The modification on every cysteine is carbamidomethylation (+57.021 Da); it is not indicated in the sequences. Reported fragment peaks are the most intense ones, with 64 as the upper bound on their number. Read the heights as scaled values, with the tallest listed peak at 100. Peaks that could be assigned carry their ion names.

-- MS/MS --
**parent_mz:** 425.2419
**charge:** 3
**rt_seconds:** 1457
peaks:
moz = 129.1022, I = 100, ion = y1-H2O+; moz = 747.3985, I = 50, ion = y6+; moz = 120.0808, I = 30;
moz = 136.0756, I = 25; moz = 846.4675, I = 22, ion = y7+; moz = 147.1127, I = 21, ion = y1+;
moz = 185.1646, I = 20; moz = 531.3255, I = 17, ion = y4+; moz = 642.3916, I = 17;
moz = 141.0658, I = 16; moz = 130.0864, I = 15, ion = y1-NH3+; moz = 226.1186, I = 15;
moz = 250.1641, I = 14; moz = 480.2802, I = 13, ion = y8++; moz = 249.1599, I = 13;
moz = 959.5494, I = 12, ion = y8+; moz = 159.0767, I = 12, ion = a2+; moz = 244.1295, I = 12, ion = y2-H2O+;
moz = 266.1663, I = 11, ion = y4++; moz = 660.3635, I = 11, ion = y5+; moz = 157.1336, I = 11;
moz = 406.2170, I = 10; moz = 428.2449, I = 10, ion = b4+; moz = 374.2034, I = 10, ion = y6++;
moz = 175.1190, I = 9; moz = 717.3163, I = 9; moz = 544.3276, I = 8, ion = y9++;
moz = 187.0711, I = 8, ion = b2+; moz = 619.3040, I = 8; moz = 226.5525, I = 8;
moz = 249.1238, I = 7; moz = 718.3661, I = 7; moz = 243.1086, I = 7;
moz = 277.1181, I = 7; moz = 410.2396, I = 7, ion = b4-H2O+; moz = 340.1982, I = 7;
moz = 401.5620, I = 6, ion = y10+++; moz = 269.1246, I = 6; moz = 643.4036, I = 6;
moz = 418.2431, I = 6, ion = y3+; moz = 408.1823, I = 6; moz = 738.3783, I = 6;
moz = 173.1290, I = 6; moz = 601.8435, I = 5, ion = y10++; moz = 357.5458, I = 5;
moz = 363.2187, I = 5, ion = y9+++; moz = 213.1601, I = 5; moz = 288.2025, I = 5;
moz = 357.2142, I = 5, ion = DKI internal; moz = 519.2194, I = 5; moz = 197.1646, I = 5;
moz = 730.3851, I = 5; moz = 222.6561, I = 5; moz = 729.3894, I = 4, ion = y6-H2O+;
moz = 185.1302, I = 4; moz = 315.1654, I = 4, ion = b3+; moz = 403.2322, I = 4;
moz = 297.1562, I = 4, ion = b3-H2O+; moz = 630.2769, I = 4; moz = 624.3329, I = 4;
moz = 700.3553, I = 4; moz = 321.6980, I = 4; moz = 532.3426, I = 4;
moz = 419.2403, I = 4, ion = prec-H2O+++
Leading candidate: ADKIVSELRDK [0.99]
Calculated monoisotopic mass: 1272.7038 Da; Intensity explained: 54%; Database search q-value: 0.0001; From protein: ABC transporter substrate-binding protein (ENT78_10490, A0A7V4KFC6); Taxon: Fervidobacterium pennivorans; Order taken from the database: R9-D10

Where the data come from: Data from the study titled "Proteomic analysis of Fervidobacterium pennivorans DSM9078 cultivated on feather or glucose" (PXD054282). Organism(s): Fervidobacterium pennivorans DSM 9078. Conditions of this sample: strain: DSM 9078; genome: CP003260. Protease for the digest: trypsin. The instrument in this experiment was Orbitrap Exploris 480.